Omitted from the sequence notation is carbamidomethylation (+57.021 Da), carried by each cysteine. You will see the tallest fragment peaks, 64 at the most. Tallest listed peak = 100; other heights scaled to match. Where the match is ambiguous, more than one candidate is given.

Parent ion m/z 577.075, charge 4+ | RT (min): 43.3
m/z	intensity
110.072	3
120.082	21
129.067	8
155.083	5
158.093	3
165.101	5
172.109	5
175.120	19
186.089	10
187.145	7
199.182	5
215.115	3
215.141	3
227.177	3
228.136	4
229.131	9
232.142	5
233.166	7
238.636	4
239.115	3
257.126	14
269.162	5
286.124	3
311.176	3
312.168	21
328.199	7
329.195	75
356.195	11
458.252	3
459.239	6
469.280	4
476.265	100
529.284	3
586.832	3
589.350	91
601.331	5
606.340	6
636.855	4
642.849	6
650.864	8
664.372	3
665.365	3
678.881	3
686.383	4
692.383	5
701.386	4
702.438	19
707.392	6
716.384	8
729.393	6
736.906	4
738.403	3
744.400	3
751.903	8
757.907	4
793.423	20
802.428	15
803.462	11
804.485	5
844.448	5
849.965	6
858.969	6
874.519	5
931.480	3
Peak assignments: {"476.265": "y4", "589.350": "y5", "329.195": "y3", "312.168": "y3-NH3", "120.082": "Imm-F", "793.423": "b17-H2O²⁺", "702.438": "y6", "175.120": "y1", "802.428": "b17²⁺", "257.126": "b4", "356.195": "b5", "186.089": "b3", "229.131": "a4", "129.067": "b2", "650.864": "b14²⁺", "716.384": "b15²⁺", "751.903": "b16²⁺", "187.145": "internal-TL-CO", "328.199": "a5", "707.392": "b8", "459.239": "y4-NH3", "606.340": "b7", "849.965": "b18-H2O²⁺", "858.969": "b18²⁺", "155.083": "internal-PG", "165.101": "y3²⁺", "232.142": "y2", "844.448": "b9", "874.519": "y8", "601.331": "b13²⁺", "199.182": "internal-LL-CO", "238.636": "y4²⁺", "228.136": "internal-GAV", "469.280": "b6", "215.141": "internal-TL", "458.252": "y4-H2O", "931.480": "b10", "110.072": "Imm-H", "158.093": "a3", "215.115": "y2-NH3", "239.115": "b4-H2O", "227.177": "internal-LL"}
Rank 1: GAGAVIHTHSKAAVMATLLFPGR, 99%
PTMs: none
Bond coverage: 19 of 22
Organism: Homo sapiens
Observed mass: 2304.271 Da
Residues whose order the peaks leave open: G1-A2, K11-A13

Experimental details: Species of origin: Homo sapiens. The digesting enzyme was trypsin. The method of fragmentation was HCD.